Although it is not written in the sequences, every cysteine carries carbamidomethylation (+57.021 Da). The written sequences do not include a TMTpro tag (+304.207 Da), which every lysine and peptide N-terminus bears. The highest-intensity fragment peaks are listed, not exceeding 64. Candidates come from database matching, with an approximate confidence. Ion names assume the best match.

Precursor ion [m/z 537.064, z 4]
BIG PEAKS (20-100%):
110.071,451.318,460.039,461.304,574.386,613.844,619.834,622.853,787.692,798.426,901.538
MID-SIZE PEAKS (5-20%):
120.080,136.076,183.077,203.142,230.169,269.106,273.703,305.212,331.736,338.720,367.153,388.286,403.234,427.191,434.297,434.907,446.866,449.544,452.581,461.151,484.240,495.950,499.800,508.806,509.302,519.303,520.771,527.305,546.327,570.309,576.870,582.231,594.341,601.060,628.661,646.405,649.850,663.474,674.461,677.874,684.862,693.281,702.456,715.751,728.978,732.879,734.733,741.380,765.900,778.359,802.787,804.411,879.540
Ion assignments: 451.318 [y1]; 663.474 [y3]; 879.540 [y5]; 508.806 [y6^2]; 622.853 [y8^2]; 461.304 [b2]; 574.386 [b3]; 702.456 [b4]; 901.538 [b6]; 798.426 [b12^2]; 434.297 [y1-NH3]; 499.800 [y6-H2O^2]; 613.844 [y8-H2O^2]; 677.874 [y9-H2O^2]; 732.879 [b11-H2O^2]; 715.751 [precursor^3]; 269.106 [int. MH]; 582.231 [int. PMHSE]; 110.071 [immonium H]; 305.212 [tag ion]
Candidate: VGLQAQPMHSELVK - 0.99
Modifications: only the fixed ones
Intensity explained: 48%
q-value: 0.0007

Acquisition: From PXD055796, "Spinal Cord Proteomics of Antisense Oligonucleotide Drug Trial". The analysed material came from Homo sapiens. Conditions of this sample: run type: fraction series; material: spinal cord tissue; extract: high-pH reversed-phase peptide fraction; fraction: 06. Digestion was done with trypsin. Note that the data were acquired on Orbitrap Astral with HCD fragmentation.